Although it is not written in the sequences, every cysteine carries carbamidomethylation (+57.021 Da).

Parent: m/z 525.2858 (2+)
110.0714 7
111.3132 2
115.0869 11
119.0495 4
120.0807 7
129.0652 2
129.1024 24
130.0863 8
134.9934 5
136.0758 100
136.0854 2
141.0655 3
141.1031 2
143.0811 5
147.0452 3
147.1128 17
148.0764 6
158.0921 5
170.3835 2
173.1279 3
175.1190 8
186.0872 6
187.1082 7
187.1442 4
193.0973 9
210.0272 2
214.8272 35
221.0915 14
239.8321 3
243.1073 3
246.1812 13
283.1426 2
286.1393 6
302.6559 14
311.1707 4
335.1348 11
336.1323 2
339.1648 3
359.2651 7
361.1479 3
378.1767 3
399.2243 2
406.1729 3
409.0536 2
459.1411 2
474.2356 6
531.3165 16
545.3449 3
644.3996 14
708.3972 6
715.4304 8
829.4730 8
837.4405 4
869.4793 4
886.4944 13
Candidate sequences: {"YGNALGDLVK": "65%", "YGNAIGDLVK": "35%"}
These differ only by I and L, which have the same mass.
Neutral mass: 1048.557 Da
Explained peaks for the leading candidate: 129.1024 y1-H2O | 130.0863 y1-NH3 | 136.0758 Y immonium | 147.1128 y1 | 158.0921 int(NA-CO) | 186.0872 int(NA) | 193.0973 a2 | 221.0915 b2 | 243.1073 int(GNA) | 246.1812 y2 | 286.1393 int(LGD) | 335.1348 b3 | 359.2651 y3 | 378.1767 a4 | 399.2243 int(LGDL) | 406.1729 b4 | 531.3165 y5 | 644.3996 y6 | 715.4304 y7 | 829.4730 y8 | 869.4793 y9-NH3 | 886.4944 y9

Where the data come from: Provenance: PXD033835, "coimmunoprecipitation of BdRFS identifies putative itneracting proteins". The sample was taken from Brachypodium distachyon. Sample details: material: leaf; health: healthy; extract: co-immunoprecipitation eluate, in-gel trypsin digest. Proteins were subjected to digestion with trypsin. How were the spectra acquired? On Q Exactive HF, using HCD.